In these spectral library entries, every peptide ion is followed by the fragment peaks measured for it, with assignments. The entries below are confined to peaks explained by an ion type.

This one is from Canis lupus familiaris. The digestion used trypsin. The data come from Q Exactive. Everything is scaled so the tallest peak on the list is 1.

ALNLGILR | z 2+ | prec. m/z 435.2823
86.097 (1.00) = L/I immonium, 87.055 (0.04) = N immonium, 157.133 (0.22) = a2, 175.118 (0.08) = y1, 185.127 (0.05) = b2
458.307 (0.11) = y4, 571.388 (0.04) = y5, 685.435 (0.06) = y6
P(correct): 95%

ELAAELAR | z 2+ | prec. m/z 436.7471
84.045 (0.13) = E-18 immonium, 86.097 (0.52) = L/I immonium, 102.055 (0.18) = a1, 115.087 (0.22) = internal AA-28, 143.082 (0.22) = internal AA
157.133 (0.05) = internal LA-28, 158.093 (0.06) = y1-17, 173.093 (0.04) = internal AE-28, 175.119 (0.37) = y1, 185.128 (0.03) = internal LA
201.087 (0.12) = internal AE, 215.139 (1.00) = a2, 225.123 (0.16) = b2-18, 229.130 (0.12) = y2-17, 243.133 (0.13) = b2
246.156 (0.22) = y2, 272.124 (0.13) = internal AAE, 296.160 (0.21) = b3-18, 314.171 (0.08) = b3, 342.212 (0.07) = y3-17
359.240 (0.44) = y3, 367.199 (0.04) = b4-18, 385.206 (0.03) = b4, 470.271 (0.08) = y4-18, 488.282 (0.54) = y4
559.319 (0.59) = y5, 630.356 (0.69) = y6
P(correct): 99%